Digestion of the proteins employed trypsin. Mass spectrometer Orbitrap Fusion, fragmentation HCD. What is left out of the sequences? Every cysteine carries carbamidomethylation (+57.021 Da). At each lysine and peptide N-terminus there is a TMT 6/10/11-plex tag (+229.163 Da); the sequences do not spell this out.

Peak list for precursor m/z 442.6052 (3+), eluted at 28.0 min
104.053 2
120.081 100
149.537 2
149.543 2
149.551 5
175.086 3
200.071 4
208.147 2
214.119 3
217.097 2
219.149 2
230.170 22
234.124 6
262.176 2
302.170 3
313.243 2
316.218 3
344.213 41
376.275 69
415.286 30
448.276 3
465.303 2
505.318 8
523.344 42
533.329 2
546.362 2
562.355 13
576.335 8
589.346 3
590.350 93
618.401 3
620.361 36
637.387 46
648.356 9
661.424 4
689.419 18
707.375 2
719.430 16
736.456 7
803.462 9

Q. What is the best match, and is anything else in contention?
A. NVFVNFK
Probability correct: 99%

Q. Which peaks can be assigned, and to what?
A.
- 120.081: F immonium
- 214.119: int(VN)
- 230.170: cleaved tag
- 262.176: y2²⁺
- 316.218: a1
- 344.213: b1
- 376.275: y1
- 415.286: a2
- 523.344: y2
- 562.355: a3
- 590.350: b3
- 620.361: y3-NH3
- 637.387: y3
- 661.424: a4
- 689.419: b4
- 719.430: y4-NH3
- 736.456: y4
- 803.462: b5